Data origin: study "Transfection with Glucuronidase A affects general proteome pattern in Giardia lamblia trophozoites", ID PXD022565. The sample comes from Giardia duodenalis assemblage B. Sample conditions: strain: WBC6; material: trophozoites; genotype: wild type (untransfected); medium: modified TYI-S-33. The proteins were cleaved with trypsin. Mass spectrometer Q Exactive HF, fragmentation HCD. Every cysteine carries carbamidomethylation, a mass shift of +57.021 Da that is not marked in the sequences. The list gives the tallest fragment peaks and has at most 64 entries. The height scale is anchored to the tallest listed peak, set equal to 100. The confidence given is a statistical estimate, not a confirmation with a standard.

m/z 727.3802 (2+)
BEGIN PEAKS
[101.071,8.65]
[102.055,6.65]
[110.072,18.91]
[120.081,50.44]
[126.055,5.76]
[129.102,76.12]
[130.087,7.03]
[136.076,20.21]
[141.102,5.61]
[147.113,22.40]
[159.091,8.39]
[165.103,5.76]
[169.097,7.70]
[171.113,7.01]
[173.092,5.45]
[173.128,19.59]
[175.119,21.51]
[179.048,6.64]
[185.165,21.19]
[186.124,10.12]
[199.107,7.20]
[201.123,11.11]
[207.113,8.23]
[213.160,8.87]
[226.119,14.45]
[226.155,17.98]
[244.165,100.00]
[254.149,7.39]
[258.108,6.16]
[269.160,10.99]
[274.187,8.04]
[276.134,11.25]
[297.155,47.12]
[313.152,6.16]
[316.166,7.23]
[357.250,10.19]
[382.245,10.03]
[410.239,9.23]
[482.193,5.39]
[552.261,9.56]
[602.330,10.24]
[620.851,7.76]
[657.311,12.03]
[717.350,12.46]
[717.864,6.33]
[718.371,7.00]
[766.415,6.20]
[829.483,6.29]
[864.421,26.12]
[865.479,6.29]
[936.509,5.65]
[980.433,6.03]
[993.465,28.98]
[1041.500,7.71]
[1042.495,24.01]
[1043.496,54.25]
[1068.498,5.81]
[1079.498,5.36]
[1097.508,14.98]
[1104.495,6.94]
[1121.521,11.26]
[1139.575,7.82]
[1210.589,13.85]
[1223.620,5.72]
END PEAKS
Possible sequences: {"KWNTSMYSVIPK": 0.90}
Mods: none; Calculated monoisotopic mass: 1452.7435 Da; Error: +1.6 ppm; Share of listed intensity explained: 33%; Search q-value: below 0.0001; Precursor neutral mass: 1452.746 Da; Order not shown by the fragments: K1-W2, N3-V9
Fragment ions:
- y1-H2O, 129.102
- y1-NH3, 130.087
- immonium Y, 136.076
- y1, 147.113
- immonium W, 159.091
- y2-H2O, 226.155
- y2, 244.165
- y3, 357.250
- parent-H2O++, 718.371
- b8-H2O, 980.433
- b9-H2O, 1079.498
- b9, 1097.508
- y10, 1139.575
- b10, 1210.589
Another precursor seems to contribute: VSFQEFDQAEVR [z=2] - y1 175.119, y2 274.187, y6 717.350, y7 864.421, y8 993.465, y9 1121.521